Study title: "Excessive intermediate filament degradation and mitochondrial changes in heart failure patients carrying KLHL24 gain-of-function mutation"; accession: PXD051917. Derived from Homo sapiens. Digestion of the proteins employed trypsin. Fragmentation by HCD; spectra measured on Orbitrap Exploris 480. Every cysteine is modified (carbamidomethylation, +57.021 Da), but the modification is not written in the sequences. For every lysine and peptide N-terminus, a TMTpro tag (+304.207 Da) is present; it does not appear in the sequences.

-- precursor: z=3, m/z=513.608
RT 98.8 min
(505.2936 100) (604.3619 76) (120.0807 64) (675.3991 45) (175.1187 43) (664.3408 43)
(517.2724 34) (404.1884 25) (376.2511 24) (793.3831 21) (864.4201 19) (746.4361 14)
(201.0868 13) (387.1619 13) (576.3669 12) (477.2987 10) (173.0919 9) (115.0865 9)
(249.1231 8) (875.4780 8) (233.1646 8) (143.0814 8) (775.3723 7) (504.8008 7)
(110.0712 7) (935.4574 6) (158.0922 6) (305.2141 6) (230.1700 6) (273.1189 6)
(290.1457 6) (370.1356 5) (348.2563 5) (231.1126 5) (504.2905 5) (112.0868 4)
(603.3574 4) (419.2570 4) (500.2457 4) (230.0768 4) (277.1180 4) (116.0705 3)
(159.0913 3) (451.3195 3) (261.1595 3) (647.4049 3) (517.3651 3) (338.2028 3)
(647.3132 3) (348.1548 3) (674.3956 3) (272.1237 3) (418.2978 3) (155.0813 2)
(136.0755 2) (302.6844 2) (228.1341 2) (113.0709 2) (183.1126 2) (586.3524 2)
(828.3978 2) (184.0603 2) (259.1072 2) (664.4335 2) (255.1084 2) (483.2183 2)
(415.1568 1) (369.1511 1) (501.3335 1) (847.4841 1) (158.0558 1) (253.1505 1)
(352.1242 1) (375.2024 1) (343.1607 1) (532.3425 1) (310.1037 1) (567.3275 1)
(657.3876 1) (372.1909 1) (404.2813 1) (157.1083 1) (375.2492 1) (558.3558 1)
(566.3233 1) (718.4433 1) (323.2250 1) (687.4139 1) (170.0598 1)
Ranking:
- AEVAAEFLNDR - 99%
Mods: only the fixed ones
Elemental formula: C61[13C]7H108N16[15N]2O22
Ion assignments:
505.2936	b2
604.3619	b3
120.0807	imm. F
675.3991	b4
175.1187	y1
664.3408	y5
517.2724	y4
404.1884	y3
376.2511	b1
793.3831	y6
864.4201	y7
746.4361	b5
201.0868	int. AE
387.1619	y3-NH3
576.3669	a3
477.2987	a2
173.0919	int. AE-CO
115.0865	int. AA-CO
249.1231	int. EF-CO
875.4780	b6
233.1646	int. FL-CO
143.0814	int. AA
775.3723	y6-H2O
935.4574	y8
158.0922	y1-NH3
305.2141	intact tag
273.1189	y2-NH3
290.1457	y2
348.2563	a1
112.0868	imm. R-NH3
500.2457	y4-NH3
230.0768	int. ND
277.1180	int. EF
261.1595	int. FL
647.4049	a4
647.3132	y5-NH3
348.1548	int. AEF
272.1237	int. AAE
228.1341	int. LN
586.3524	b3-H2O
259.1072	int. EF-H2O
847.4841	a6
375.2024	int. FLN
343.1607	int. LND
657.3876	b4-H2O
157.1083	y1-H2O
718.4433	a5